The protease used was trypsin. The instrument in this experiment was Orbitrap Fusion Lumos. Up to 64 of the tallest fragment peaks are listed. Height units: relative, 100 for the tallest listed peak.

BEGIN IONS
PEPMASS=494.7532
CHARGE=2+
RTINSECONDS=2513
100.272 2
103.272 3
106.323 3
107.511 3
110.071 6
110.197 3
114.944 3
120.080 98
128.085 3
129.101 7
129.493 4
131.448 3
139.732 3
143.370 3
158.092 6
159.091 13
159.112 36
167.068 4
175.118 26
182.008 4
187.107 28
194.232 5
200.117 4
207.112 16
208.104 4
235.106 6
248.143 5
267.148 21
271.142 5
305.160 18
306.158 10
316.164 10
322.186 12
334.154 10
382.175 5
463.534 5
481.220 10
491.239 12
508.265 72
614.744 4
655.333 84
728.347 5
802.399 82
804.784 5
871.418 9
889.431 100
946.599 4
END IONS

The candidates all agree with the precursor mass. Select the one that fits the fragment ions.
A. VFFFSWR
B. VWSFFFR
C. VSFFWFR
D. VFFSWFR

Option C. Match counts for b and y ions: 2 for A, 3 for B, 7 for C and 4 for D.

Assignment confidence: 0.99
Assignments:
- 889.43: y6
- 120.08: imm(F)
- 655.33: y4
- 802.40: y5
- 508.27: y3
- 159.11: a2
- 187.11: b2
- 175.12: y1
- 305.16: y2-NH3
- 207.11: int(SF-CO)
- 159.09: imm(W)
- 322.19: y2
- 491.24: y3-NH3
- 306.16: int(FW-CO)
- 334.15: int(FW)
- 481.22: int(FFW)
- 316.16: b3-H2O
- 871.42: y6-H2O
- 158.09: y1-NH3
- 235.11: int(SF)
- 382.18: int(SFF)